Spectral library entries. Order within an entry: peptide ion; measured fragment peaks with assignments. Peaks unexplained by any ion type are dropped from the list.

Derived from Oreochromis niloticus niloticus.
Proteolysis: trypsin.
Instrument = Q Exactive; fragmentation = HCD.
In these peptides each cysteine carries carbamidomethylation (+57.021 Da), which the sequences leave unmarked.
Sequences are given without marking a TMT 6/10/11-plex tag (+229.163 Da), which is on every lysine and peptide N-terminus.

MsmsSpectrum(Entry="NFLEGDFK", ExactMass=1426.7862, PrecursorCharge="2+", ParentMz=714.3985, peaks={
    102.055: (20, "imm. E"),
    120.081: (118, "imm. F"),
    230.170: (1000, "tag ion"),
    316.218: (116, "a1+"),
    344.213: (416, "b1+"),
    376.275: (266, "y1+"),
    463.286: (179, "a2+"),
    491.281: (251, "b2+"),
    523.344: (524, "y2+"),
    576.369: (49, "a3+"),
    604.366: (158, "b3+"),
    638.370: (39, "y3+"),
    695.393: (184, "y4+"),
    705.888: (89, "precursor-NH3++"),
    733.408: (161, "b4+"),
    790.426: (30, "b5+"),
    806.421: (33, "y5-H2O+"),
    824.433: (132, "y5+"),
    888.430: (12, "b6-NH3+"),
    905.456: (242, "b6+"),
    937.518: (90, "y6+"),
    1052.521: (40, "b7+"),
    1084.586: (69, "y7+")
})
Estimated probability: 0.99